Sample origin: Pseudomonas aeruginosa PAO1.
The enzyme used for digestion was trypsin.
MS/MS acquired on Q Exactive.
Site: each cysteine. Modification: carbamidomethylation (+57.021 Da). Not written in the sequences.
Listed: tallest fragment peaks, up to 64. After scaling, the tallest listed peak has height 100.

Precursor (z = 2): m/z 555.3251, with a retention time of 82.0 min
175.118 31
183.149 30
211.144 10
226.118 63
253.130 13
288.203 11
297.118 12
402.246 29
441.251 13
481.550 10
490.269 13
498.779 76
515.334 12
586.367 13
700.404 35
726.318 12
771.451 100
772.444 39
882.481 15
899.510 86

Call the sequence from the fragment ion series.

The precursor is at m/z 555.3251, its charge is 2+, and its neutral mass is 1108.636 Da.

For the y series, read from the C-terminus and start from water plus a proton (19.018):
y1 175.118: +156.100 = R
y3 402.246: +227.128 = maybe A + R, or L/I + N, or Q + V; order not shown
y4 515.334: +113.088 = L/I
y5 586.367: +71.033 = A
y6 700.404: +114.037 = N
y7 771.451: +71.047 = A
y8 899.510: +128.059 = Q
Whole peptide (MH+) minus the last y ion: 210.13 = maybe L/I + P; order not shown

Result: [gap 210.13]QANAL[gap 227.128]R, incomplete where a mass is shown. L = Leu or Ile.

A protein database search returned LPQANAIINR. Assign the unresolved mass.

LP weighs 210.137, for the gap of 210.13.
IN weighs 227.127, for the gap of 227.128.
Whole peptide: calculated 1108.635 Da, measured 1108.636.

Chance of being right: 99%
Fragment assignments: 175.12: y1; 402.25: y3; 515.33: y4; 586.37: y5; 700.40: y6; 771.45: y7; 899.51: y8; 498.78: y9^2; 211.14: b2; 882.48: y8-17; 490.27: y9-17^2; 183.15: a2; 226.12: internal PQ